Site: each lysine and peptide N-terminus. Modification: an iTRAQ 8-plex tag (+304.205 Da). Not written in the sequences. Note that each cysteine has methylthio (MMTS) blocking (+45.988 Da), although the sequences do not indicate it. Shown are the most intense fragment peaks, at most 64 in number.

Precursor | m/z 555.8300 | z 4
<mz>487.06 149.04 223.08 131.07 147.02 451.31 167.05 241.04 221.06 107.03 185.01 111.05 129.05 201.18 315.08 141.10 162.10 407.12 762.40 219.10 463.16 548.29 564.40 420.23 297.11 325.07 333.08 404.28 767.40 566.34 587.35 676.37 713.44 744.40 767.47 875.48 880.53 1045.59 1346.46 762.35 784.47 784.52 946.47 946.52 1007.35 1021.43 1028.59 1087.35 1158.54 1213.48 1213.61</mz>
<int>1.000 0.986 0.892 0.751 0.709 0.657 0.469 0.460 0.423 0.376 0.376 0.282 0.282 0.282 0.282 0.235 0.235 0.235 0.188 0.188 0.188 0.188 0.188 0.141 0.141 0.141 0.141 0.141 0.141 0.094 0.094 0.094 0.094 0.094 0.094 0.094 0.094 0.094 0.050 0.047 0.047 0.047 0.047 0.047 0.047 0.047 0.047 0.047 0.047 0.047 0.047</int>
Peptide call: DQVDIAVQELLQLK
Assignment confidence: probable
Other contenders: -
Share of listed intensity explained: 12%; Protein's organism: Homo sapiens; Neutral mass: 2219.291 Da; Order taken from the database: D1-Q2, V3-D4, Q8-Q12
Annotated peaks:
| m/z | ion |
|---|---|
| 451.31 | y1 |
| 564.40 | y2 |
| 548.29 | b2 |
| 762.40 | b4 |
| 875.48 | b5 |
| 946.52 | b6 |
| 1045.59 | b7 |

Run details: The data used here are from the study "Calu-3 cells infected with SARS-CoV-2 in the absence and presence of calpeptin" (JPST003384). Source species: Homo sapiens. Sample details: strain: Calu-3; material: cells. The sample was digested using trypsin. The spectra were recorded on TripleTOF 5600.